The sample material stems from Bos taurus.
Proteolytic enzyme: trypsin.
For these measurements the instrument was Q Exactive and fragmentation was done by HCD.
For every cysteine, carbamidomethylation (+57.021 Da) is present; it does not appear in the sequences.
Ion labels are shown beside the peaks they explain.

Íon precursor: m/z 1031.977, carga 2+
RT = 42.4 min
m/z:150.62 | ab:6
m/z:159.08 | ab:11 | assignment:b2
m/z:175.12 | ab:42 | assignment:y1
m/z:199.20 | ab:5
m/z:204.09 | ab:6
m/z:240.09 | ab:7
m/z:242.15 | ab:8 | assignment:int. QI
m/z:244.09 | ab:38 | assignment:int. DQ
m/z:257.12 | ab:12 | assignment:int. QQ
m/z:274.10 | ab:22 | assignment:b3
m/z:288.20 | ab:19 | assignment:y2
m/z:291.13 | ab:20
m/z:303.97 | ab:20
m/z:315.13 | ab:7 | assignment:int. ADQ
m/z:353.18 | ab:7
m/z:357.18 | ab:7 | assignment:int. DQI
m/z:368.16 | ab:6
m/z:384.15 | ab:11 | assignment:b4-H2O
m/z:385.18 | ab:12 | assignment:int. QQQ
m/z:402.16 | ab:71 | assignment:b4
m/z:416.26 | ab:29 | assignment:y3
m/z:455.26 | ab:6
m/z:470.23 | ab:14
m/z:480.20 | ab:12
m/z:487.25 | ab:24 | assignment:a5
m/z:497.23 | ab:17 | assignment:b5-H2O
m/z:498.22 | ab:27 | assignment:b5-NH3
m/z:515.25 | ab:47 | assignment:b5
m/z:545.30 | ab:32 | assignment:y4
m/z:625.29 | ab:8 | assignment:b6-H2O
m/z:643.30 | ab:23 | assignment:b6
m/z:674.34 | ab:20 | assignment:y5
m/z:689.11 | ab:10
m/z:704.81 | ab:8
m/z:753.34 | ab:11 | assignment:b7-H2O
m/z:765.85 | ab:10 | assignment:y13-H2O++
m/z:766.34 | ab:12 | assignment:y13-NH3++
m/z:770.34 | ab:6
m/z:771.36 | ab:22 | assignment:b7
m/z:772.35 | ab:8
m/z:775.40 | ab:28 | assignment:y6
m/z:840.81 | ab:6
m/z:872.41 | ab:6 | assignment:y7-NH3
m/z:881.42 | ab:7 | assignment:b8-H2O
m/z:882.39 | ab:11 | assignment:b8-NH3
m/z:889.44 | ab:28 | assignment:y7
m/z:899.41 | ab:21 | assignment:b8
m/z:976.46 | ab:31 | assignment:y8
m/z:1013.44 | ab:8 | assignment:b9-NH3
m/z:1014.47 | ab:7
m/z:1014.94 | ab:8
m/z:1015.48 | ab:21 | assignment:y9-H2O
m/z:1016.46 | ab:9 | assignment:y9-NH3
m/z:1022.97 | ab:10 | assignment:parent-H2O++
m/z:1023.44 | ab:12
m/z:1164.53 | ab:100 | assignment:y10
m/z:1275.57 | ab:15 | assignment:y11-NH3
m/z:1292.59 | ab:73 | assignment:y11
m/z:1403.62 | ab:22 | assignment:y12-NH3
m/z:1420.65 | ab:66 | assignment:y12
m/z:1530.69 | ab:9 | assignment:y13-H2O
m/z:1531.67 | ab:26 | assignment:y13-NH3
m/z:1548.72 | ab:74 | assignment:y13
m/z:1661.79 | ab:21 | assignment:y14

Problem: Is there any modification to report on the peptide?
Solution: None.

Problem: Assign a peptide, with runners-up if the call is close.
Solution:
* SADQIQQQMGSNTEEQIR (high)

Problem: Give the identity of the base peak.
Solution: The peak at m/z 1164.53 comes from y10, that is, the last 10 residues (MGSNTEEQIR), charge 1+.

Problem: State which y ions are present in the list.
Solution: y1, y2, y3, y4, y5, y6, y7, y8, y10, y11, y12, y13 and y14.

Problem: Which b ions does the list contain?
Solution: b2, b3, b4, b5, b6, b7 and b8.

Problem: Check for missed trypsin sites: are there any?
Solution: There are none.